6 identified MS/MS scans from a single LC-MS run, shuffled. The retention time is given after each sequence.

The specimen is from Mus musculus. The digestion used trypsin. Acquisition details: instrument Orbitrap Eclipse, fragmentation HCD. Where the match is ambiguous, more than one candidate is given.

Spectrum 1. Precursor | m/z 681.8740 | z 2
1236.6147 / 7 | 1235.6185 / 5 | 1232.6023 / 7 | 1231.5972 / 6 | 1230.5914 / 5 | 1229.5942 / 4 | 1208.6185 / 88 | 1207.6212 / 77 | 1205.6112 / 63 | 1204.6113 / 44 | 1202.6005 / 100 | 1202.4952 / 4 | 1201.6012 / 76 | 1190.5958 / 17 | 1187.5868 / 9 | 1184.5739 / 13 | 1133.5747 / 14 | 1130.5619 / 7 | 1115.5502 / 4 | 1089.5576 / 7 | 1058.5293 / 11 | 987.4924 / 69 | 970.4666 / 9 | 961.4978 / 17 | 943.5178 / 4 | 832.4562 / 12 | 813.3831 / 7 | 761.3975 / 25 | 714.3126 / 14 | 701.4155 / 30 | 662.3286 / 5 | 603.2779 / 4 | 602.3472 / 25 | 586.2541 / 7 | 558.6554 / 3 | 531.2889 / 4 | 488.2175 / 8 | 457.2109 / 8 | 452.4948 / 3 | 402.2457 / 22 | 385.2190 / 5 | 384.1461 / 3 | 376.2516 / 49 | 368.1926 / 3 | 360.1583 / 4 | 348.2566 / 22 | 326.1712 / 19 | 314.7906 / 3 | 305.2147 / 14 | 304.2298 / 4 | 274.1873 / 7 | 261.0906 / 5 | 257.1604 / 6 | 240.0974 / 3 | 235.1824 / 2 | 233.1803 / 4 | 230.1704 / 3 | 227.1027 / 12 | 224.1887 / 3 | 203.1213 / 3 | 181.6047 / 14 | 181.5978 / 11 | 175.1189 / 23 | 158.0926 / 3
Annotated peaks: 158.0926 is y1-NH3, 175.1189 is y1, 257.1604 is y2-NH3, 274.1873 is y2, 305.2147 is tag ion, 326.1712 is int. PEV, 348.2566 is a1, 360.1583 is int. EVM, 376.2516 is b1, 385.2190 is y3-NH3, 402.2457 is y3, 457.2109 is int. PEVM, 488.2175 is int. VMEQ, 531.2889 is y4, 586.2541 is int. PEVME, 602.3472 is b3, 662.3286 is y5, 701.4155 is b4, 714.3126 is int. PEVMEQ, 761.3975 is y6, 832.4562 is b5, 961.4978 is b6, 970.4666 is y8-NH3, 987.4924 is y8, 1089.5576 is b7
Peptide: (tmtpro)-APEVMEQVR
Conf.: 0.99
RT (min): 12.6

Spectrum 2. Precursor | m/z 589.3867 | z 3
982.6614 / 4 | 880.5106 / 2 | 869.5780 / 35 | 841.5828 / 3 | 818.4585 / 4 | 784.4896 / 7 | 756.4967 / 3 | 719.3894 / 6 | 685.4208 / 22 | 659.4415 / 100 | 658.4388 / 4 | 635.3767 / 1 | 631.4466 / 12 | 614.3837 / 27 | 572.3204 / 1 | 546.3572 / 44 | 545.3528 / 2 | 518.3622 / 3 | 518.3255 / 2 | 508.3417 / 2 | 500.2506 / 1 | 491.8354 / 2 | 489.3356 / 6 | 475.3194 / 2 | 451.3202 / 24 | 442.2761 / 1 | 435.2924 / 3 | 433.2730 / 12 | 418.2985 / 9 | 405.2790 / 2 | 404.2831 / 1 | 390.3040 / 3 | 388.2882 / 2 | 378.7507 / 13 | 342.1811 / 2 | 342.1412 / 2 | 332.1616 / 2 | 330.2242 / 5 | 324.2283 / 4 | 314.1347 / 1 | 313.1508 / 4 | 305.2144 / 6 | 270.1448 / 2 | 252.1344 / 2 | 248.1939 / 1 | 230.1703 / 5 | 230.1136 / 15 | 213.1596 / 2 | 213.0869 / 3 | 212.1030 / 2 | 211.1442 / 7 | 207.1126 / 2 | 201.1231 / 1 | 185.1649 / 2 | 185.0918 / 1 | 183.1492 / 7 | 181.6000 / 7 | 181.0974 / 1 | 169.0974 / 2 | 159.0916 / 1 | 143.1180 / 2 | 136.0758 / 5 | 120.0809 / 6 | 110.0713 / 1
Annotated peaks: 136.0758 is imm Y, 183.1492 is int. LP-CO, 185.1649 is int. LV-CO, 211.1442 is int. LP, 213.1596 is int. LV, 305.2144 is tag ion, 324.2283 is int. LPL, 390.3040 is a1, 418.2985 is b1, 451.3202 is y1, 489.3356 is b2, 518.3622 is a3, 546.3572 is b3, 614.3837 is y2, 631.4466 is a4, 659.4415 is b4, 685.4208 is y3, 756.4967 is b5, 784.4896 is y4, 841.5828 is a6, 869.5780 is b6, 982.6614 is b7
Peptide: (tmtpro)-LAGLPLLVAYK(tmtpro)
Conf.: 0.99
RT (min): 79.4

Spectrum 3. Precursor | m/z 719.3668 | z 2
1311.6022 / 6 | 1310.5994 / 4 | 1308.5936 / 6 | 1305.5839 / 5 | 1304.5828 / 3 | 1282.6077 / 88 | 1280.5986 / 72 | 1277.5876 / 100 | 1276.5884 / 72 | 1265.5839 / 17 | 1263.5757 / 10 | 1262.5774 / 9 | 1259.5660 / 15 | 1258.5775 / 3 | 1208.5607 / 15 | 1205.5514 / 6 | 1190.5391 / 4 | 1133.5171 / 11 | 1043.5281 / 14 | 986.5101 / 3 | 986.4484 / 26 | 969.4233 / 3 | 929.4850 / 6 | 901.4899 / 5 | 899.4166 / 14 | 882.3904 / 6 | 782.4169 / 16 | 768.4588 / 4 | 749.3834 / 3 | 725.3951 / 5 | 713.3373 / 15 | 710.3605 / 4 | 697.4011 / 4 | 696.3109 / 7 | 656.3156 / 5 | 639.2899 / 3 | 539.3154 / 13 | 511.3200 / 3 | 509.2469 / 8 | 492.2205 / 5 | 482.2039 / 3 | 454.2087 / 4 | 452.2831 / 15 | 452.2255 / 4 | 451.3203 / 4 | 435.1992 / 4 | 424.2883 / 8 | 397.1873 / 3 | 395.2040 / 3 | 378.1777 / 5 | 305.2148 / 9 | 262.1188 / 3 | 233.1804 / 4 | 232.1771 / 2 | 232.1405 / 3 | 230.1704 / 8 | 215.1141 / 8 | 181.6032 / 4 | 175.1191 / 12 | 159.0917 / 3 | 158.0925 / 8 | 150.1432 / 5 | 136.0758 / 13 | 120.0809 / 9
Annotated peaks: 120.0809 is imm F, 136.0758 is imm Y, 158.0925 is y1-NH3, 159.0917 is imm W, 175.1191 is y1, 215.1141 is y2-NH3, 232.1405 is y2, 262.1188 is int. GFG, 305.2148 is tag ion, 378.1777 is y3-NH3, 395.2040 is y3, 424.2883 is a1, 435.1992 is y4-NH3, 452.2255 is y4, 452.2831 is b1, 492.2205 is y5-NH3, 509.2469 is y5, 511.3200 is a2, 539.3154 is b2, 639.2899 is y6-NH3, 656.3156 is y6, 696.3109 is y7-NH3, 697.4011 is a3, 710.3605 is precursor-H2O++, 713.3373 is y7, 725.3951 is b3, 782.4169 is b4, 882.3904 is y8-NH3, 899.4166 is y8, 901.4899 is a5, 929.4850 is b5, 969.4233 is y9-NH3, 986.4484 is y9, 986.5101 is b6, 1043.5281 is b7
Peptide: (tmtpro)-FSWGFGGYGR
Conf.: 0.99
RT (min): 44.1

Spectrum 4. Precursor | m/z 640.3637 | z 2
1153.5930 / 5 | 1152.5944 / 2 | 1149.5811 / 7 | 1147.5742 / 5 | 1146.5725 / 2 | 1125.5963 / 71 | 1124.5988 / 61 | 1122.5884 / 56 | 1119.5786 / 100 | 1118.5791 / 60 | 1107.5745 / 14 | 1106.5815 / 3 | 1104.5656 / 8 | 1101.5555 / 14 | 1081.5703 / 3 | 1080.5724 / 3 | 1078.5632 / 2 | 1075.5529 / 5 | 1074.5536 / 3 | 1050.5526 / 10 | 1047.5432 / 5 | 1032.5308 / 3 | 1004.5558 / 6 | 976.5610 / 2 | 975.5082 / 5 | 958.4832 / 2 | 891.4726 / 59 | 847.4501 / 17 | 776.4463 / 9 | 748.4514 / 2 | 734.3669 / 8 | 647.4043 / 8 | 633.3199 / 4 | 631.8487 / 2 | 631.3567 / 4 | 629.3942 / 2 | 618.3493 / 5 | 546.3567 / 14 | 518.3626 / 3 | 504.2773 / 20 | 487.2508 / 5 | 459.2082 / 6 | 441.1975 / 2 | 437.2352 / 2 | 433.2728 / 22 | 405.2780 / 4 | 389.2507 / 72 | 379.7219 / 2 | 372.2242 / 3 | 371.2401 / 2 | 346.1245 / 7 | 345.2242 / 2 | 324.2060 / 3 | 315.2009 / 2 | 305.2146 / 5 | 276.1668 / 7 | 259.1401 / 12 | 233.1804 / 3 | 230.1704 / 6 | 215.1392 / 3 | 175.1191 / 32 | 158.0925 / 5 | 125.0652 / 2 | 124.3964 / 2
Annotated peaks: 158.0925 is y1-NH3, 175.1191 is y1, 259.1401 is y2-NH3, 276.1668 is y2, 305.2146 is tag ion, 346.1245 is int. TED, 371.2401 is y3-H2O, 372.2242 is y3-NH3, 389.2507 is y3, 405.2780 is a1, 433.2728 is b1, 459.2082 is int. LTED, 487.2508 is y4-NH3, 504.2773 is y4, 518.3626 is a2, 546.3567 is b2, 629.3942 is b3-H2O, 631.3567 is precursor-H2O++, 631.8487 is precursor-NH3++, 633.3199 is y5, 647.4043 is b3, 734.3669 is y6, 748.4514 is a4, 776.4463 is b4, 847.4501 is y7, 891.4726 is b5, 976.5610 is a6, 1004.5558 is b6
Peptide: (tmtpro)-QLTEDITR
Conf.: 0.99
RT (min): 10.2

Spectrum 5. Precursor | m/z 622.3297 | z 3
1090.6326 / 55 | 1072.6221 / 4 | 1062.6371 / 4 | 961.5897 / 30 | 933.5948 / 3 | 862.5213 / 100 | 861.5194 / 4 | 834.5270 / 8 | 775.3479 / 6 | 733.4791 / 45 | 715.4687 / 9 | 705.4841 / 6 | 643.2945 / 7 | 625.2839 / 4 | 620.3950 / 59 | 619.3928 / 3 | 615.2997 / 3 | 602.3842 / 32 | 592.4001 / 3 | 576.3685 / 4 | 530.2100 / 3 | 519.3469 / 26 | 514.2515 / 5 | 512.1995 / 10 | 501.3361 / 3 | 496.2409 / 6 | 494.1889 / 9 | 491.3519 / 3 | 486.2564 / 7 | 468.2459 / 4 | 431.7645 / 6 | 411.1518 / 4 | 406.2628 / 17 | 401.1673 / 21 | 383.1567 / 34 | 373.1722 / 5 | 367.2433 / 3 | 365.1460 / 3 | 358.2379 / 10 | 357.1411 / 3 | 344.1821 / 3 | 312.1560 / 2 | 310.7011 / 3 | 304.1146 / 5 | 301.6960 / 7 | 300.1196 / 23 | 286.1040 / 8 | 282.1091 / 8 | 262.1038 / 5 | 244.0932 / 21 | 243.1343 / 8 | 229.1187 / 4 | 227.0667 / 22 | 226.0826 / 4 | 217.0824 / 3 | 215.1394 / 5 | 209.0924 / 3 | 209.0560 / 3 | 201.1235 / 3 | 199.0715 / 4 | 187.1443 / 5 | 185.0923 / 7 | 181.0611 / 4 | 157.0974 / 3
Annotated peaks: 157.0974 is int. PS-CO, 185.0923 is int. PS, 187.1443 is int. IT-CO, 199.0715 is int. DT-H2O, 201.1235 is int. EV-CO, 215.1394 is int. IT, 217.0824 is int. DT, 229.1187 is int. EV, 243.1343 is int. LE, 244.0932 is y2-H2O, 262.1038 is y2, 282.1091 is int. PSD-H2O, 286.1040 is int. SDT-H2O, 300.1196 is int. PSD, 304.1146 is int. SDT, 344.1821 is int. TLE, 401.1673 is int. PSDT, 406.2628 is b1, 491.3519 is a2, 501.3361 is b2-H2O, 514.2515 is int. PSDTI, 519.3469 is b2, 592.4001 is a3, 602.3842 is b3-H2O, 620.3950 is b3, 643.2945 is int. PSDTIE, 705.4841 is a4, 715.4687 is b4-H2O, 733.4791 is b4, 775.3479 is y7, 834.5270 is a5, 862.5213 is b5, 933.5948 is a6, 961.5897 is b6, 1062.6371 is a7, 1072.6221 is b7-H2O, 1090.6326 is b7
Peptide: (tmtpro)-TITLEVEPSDTIEN
Conf.: 0.99
RT (min): 44.1

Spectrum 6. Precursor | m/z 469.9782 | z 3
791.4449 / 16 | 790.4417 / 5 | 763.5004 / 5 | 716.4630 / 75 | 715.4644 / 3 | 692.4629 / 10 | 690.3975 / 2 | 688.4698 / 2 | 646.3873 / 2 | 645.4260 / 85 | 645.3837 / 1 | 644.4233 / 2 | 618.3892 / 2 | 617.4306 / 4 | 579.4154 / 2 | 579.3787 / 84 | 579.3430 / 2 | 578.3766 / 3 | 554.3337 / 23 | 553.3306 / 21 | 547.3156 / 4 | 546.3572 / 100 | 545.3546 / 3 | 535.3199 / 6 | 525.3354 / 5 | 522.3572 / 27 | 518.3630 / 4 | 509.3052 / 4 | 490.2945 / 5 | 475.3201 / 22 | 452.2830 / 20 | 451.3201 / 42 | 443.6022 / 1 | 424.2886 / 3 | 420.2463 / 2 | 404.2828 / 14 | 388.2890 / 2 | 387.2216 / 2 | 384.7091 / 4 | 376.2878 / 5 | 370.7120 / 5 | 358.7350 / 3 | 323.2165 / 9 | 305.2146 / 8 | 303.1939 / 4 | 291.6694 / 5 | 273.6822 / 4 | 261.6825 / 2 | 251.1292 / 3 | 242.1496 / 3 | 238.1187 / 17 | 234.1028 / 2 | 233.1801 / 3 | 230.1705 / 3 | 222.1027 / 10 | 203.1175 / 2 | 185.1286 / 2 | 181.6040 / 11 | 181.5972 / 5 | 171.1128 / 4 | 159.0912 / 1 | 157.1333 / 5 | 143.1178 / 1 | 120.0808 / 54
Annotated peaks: 143.1178 is int. AV-CO, 157.1333 is int. AL-CO, 171.1128 is int. AV, 185.1286 is int. AL, 242.1496 is int. AAV, 261.6825 is y2++, 305.2146 is tag ion, 376.2878 is a1, 404.2828 is b1, 451.3201 is y1, 475.3201 is b2, 518.3630 is a3, 522.3572 is y2, 546.3572 is b3, 579.3787 is y3, 617.4306 is a4, 645.4260 is b4, 688.4698 is a5, 692.4629 is y4, 716.4630 is b5, 763.5004 is y5
Peptide: (tmtpro)-VAAVALGAK(tmtpro)
Conf.: 0.99
RT (min): 28.6